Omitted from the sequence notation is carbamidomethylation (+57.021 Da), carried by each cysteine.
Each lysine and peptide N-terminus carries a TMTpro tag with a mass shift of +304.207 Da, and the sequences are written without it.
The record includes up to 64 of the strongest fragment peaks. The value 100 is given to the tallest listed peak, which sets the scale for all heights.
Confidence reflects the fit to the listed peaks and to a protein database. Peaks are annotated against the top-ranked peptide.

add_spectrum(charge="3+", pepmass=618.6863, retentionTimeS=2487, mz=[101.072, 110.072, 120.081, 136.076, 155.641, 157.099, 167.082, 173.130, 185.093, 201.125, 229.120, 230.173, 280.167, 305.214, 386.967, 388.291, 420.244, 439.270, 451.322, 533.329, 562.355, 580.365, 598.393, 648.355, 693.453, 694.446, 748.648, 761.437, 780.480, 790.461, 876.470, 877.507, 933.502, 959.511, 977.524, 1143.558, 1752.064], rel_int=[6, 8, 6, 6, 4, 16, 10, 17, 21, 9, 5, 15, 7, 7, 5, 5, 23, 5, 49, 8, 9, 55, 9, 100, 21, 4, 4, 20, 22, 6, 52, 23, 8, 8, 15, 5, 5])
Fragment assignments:
| m/z | ion |
|---|---|
| 451.322 | y1 |
| 580.365 | y2 |
| 693.453 | y3 |
| 780.480 | y4 |
| 439.270 | y5++ |
| 420.244 | b1 |
| 533.329 | b2 |
| 648.355 | b3 |
| 761.437 | b4 |
| 876.470 | b5 |
| 977.524 | b6 |
| 562.355 | y2-H2O |
| 959.511 | b6-H2O |
| 157.099 | int. PS-CO |
| 167.082 | int. PS-H2O |
| 173.130 | int. SI-CO |
| 185.093 | int. PS |
| 201.125 | int. SI |
| 229.120 | int. LD |
| 305.214 | tag ion |
Call: DLDLDTPSIEK
Reliability: firm
PTMs: only the fixed ones | Molecular formula: C69[13C]14H138N14[15N]4O28 | Explained intensity: 79% | Source protein: Ryanodine receptor 2 (Ryr2, E9Q401) | Protein positions: 2908-2918 | Organism: Mus musculus | Observed mass: 1853.037 Da

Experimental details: Sample organism: Mus musculus. The proteins underwent trypsin digestion. MS used: Orbitrap Fusion Lumos.